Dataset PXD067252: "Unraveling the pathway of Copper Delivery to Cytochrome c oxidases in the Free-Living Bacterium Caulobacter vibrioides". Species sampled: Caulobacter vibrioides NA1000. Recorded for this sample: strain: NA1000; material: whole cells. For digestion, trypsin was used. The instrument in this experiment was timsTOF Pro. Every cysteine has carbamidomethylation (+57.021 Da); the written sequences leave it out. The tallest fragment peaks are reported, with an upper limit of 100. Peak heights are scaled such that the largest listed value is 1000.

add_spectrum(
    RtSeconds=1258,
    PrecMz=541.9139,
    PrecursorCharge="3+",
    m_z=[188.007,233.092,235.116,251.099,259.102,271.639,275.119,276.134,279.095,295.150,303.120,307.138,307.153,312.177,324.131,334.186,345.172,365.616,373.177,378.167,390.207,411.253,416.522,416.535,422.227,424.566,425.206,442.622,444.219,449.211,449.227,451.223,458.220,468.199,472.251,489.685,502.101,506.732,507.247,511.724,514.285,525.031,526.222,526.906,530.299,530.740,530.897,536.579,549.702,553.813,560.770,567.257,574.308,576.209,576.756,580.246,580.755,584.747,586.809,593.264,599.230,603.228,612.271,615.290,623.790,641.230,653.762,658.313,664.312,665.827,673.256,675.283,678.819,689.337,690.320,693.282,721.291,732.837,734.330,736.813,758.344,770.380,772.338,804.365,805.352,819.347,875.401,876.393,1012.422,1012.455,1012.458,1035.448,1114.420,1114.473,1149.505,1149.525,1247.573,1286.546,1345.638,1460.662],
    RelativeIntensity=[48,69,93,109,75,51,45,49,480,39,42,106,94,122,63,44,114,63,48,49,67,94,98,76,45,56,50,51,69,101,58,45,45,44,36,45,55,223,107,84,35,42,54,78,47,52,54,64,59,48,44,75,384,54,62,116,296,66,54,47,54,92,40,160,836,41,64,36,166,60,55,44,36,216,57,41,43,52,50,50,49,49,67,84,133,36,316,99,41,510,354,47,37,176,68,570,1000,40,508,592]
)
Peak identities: 235.116 [int. PH]; 251.099 [a2]; 279.095 [b2]; 295.150 [y2-NH3]; 312.177 [y2]; 324.131 [int. HAD]; 334.186 [int. VPH]; 345.172 [y5²⁺]; 378.167 [b3]; 411.253 [y3]; 449.211 [int. DVPH]; 468.199 [b8²⁺]; 506.732 [y8²⁺]; 574.308 [y4]; 612.271 [b5]; 623.790 [y10²⁺]; 664.312 [y11-H2O²⁺]; 689.337 [y5]; 804.365 [y6]; 875.401 [y7]; 1012.458 [y8]; 1149.525 [y9]; 1345.638 [y11]; 1460.662 [y12]
Top candidate: YDVPHHADDYVHR
Est. probability: 0.99
Explained intensity: 47%; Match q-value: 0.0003; From protein: DEAD-box ATP-dependent RNA helicase RhpA (rhlB, A0A0H3C8I9); Residues: 321-333; Precursor neutral mass: 1622.720 Da; Termini: one end was not made by the enzyme; Stretches of unproven order: H12-R13